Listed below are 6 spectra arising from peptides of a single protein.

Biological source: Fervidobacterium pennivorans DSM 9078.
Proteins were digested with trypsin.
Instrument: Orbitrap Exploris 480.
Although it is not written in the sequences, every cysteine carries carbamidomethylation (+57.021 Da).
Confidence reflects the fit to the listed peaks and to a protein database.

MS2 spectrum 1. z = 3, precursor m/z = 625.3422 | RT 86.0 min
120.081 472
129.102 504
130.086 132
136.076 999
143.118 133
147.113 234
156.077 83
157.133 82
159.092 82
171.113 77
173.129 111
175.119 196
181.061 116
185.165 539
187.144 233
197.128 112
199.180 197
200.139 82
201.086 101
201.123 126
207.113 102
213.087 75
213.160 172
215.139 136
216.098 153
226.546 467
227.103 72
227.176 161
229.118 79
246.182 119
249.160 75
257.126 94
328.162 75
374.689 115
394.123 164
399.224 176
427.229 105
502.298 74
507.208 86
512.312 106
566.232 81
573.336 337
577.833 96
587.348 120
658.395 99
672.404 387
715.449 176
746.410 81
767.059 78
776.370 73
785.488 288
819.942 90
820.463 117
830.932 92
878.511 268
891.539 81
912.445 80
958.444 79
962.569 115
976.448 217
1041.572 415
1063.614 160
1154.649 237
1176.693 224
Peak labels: 129.10 y1-18 | 130.09 y1-17 | 147.11 y1 | 187.14 a2 | 197.13 b2-18 | 215.14 b2 | 246.18 y2 | 257.13 internal-ANA | 328.16 internal-ANAA | 502.30 y5 | 566.23 b5 | 573.34 y6 | 672.40 y7 | 776.37 b7 | 785.49 y8 | 912.45 b9-64 | 958.44 b9-18 | 976.45 b9
Potential peptides:
* TIGM[+15.9949]M[+15.9949]PIAEILVANAAVK, almost certain, 99%

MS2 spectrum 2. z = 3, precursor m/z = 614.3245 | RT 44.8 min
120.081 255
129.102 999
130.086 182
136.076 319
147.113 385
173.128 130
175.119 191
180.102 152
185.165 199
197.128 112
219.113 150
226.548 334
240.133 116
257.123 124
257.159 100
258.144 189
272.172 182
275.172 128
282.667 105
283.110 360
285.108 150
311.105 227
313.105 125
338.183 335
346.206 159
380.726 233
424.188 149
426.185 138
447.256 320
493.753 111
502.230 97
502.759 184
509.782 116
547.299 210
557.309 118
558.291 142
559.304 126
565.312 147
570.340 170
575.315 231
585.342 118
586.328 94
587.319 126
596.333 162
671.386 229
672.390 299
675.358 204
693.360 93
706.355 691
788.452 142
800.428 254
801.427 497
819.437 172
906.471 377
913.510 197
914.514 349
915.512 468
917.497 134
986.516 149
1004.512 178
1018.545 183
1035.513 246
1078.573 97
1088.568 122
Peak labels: 129.10 y1-18 | 130.09 y1-17 | 147.11 y1 | 257.16 y2-18 | 258.14 y2-17 | 275.17 y2 | 338.18 b6-18^2 | 346.21 y3 | 447.26 y4 | 502.76 b9-18^2 | 547.30 b5-18 | 557.31 y5-18 | 558.29 y5-17 | 559.30 b10-18^2 | 565.31 b5 | 575.32 y5 | 675.36 b6-18 | 706.36 y6 | 801.43 y7-18 | 819.44 y7 | 906.47 y8 | 1004.51 b9-18 | 1035.51 y9
Potential peptides:
* EGKIHQIESIMQTAQK, almost certain, 99%

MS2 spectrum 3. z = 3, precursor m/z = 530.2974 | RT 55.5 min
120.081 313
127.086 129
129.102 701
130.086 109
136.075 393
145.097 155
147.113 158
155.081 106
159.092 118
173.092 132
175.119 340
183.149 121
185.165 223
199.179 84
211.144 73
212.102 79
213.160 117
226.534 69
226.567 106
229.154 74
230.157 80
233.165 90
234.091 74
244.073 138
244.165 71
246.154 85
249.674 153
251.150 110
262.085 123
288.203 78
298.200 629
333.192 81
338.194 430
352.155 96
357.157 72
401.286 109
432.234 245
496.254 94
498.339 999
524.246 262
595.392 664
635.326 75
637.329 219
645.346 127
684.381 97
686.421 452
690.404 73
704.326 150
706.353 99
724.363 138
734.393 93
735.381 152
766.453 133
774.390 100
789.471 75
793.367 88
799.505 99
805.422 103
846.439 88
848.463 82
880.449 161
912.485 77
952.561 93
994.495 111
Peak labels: 145.10 a2 | 155.08 b2-18 | 173.09 b2 | 175.12 y1 | 183.15 internal-PI-28 | 211.14 internal-PI | 212.10 internal-NP | 249.67 y4^2 | 251.15 internal-HI | 288.20 y2 | 298.20 y5^2 | 401.29 y3 | 496.25 a5 | 498.34 y4 | 524.25 b5 | 595.39 y5 | 637.33 b6 | 706.35 b7-18 | 724.36 b7 | 766.45 y7 | 805.42 b8-18 | 880.45 b9 | 952.56 y9 | 994.50 b10
Potential peptides:
* ATDVHISVGNPPIIR, almost certain, 99%

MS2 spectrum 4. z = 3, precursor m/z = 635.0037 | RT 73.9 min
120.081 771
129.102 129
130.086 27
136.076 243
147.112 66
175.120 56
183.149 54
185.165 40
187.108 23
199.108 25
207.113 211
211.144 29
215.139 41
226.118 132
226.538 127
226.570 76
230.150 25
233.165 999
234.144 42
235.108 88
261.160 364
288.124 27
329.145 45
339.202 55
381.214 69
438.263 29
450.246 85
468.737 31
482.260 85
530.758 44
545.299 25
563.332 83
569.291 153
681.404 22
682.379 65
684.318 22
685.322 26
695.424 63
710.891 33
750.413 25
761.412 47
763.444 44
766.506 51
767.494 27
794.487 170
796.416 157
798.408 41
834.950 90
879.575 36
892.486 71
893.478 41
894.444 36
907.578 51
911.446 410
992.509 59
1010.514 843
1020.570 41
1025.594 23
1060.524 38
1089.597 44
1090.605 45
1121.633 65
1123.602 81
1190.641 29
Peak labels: 120.08 imm F | 136.08 imm Y | 175.12 y1 | 207.11 a2 | 235.11 b2 | 450.25 y4 | 563.33 y5 | 682.38 y12^2 | 710.89 y13^2 | 761.41 y14^2 | 763.44 y7 | 834.95 y15^2 | 892.49 y8 | 1020.57 y9 | 1121.63 y10
Potential peptides:
* AYFTGEITKETVIGFAR, almost certain, 99%
Apparently also in the isolation window: FIVDNLSTFSK, charge 2, m/z 635.84; its peaks: 147.11 y1 | 234.14 y2 | 261.16 b2 | 381.21 y3 | 482.26 y4 | 569.29 y5 | 796.42 y7 | 911.45 y8 | 1010.51 y9 | 1123.60 y10

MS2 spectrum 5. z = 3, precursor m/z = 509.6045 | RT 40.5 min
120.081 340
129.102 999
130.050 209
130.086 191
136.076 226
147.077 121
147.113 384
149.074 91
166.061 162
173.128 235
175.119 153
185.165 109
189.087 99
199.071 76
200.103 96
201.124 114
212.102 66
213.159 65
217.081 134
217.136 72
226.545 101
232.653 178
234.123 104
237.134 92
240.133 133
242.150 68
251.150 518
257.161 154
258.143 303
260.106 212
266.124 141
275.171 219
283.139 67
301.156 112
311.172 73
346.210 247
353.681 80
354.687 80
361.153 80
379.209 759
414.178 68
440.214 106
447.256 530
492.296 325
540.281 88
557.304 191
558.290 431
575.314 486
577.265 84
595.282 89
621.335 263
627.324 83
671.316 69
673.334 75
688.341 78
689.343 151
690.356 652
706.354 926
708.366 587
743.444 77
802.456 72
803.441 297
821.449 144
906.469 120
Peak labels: 129.10 y1-18 | 130.09 y1-17 | 147.11 y1 | 173.13 internal-SI-28 | 189.09 internal-ES-28 | 199.07 internal-ES-18 | 200.10 internal-AQ | 201.12 internal-SI | 217.08 internal-ES | 242.15 internal-QI | 251.15 b2 | 257.16 y2-18 | 258.14 y2-17 | 260.11 internal-MQ | 266.12 internal-HQ | 275.17 y2 | 311.17 b5^2 | 346.21 y3 | 353.68 y6^2 | 354.69 b6^2 | 361.15 internal-MQT | 379.21 b3 | 447.26 y4 | 492.30 b4 | 557.30 y5-18 | 558.29 y5-17 | 575.31 y5 | 621.34 b5 | 688.34 y6-18 | 690.36 b6-18 | 706.35 y6 | 708.37 b6 | 803.44 b7-18 | 821.45 b7 | 906.47 y8
Potential peptides:
* IHQIESIMQTAQK, almost certain, 99%

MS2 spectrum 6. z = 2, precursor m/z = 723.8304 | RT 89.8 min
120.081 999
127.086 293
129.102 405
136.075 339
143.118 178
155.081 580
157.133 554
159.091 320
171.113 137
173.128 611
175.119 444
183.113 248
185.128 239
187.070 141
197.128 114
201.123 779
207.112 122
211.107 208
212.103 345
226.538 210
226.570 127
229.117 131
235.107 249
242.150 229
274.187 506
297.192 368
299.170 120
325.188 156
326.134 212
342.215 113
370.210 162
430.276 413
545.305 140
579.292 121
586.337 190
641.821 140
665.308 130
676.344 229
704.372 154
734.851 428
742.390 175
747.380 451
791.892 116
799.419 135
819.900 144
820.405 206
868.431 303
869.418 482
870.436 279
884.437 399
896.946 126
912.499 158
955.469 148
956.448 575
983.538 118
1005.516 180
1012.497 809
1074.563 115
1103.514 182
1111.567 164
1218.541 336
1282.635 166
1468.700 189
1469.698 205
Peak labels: 120.08 imm F | 175.12 y1 | 201.12 a2 | 211.11 b2-18 | 229.12 b2 | 274.19 y2 | 326.13 b3-18 | 869.42 y7 | 956.45 y8 | 1103.51 y9 | 1218.54 y10
Potential peptides:
* EVDFSFGFEDVR, almost certain, 99%

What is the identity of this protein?
Pilus retraction protein PilT (Ferpe_0773, H9UBJ7).

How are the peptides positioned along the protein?
ATDVHISVGNPPIIR (16-30), EVDFSFGFEDVR (68-79), TIGMMPIAEILVANAAVK (272-289), EGKIHQIESIMQTAQK (294-309), IHQIESIMQTAQK (297-309), AYFTGEITKETVIGFAR (322-338).

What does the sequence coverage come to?
Together they cover 78 out of 352 residues (22%).